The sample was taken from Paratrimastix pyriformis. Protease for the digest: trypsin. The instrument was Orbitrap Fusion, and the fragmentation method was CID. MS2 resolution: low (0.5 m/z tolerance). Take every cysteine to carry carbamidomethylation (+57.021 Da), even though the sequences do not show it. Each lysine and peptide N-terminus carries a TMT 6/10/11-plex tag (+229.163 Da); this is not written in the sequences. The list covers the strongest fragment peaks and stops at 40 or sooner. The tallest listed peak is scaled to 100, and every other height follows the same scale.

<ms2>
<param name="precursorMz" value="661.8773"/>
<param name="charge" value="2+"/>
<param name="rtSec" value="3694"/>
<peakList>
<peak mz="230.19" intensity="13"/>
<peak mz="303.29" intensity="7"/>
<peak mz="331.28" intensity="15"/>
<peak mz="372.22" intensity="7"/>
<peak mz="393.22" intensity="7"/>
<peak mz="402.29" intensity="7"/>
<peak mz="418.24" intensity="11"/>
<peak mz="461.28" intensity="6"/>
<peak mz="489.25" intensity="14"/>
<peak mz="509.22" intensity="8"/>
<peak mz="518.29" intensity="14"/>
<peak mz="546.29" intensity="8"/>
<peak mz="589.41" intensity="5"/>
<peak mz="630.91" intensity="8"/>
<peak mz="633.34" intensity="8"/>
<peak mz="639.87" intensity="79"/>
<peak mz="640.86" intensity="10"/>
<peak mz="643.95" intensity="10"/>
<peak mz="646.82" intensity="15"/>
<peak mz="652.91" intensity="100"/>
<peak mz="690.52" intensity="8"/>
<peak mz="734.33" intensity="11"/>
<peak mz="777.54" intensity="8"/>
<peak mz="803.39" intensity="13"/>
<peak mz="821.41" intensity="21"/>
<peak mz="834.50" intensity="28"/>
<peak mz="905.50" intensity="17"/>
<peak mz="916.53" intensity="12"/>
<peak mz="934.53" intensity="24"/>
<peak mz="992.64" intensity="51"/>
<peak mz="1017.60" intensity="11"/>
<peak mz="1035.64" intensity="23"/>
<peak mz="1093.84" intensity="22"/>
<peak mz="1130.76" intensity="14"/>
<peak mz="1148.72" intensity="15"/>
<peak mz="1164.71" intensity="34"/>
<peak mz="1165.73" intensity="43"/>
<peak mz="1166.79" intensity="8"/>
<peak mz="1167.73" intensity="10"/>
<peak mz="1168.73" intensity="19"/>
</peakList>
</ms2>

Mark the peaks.
589.41 y5, 690.52 y6 +T, 777.54 y7 +S, 834.50 y8 +G, 905.50 y9 +A, 992.64 y10 +S, 331.28 b1 +T, 418.24 b2 +S, 489.25 b3 +A, 546.29 b4 +G, 633.34 b5 +S, 734.33 b6 +T, 821.41 b7 +S, 934.53 b8 +I, 1035.64 b9 +T, 1148.72 b10 +L, 372.22 y3-NH3, 803.39 b7-H2O, 916.53 b8-H2O, 1017.60 b9-H2O, 303.29 a1, 461.28 a3, 518.29 a4, 652.91 p-H2O++

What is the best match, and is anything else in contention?
TSAGSTSITLR, 0.99

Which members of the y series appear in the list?
y5, y6, y7, y8, y9 and y10.

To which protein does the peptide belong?
Adhesin domain-containing protein (PAPYR_3462, A0ABQ8USU1), residues 390 to 400.

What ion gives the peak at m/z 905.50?
m/z 905.50 represents y9, namely the last 9 residues (AGSTSITLR), charge 1+.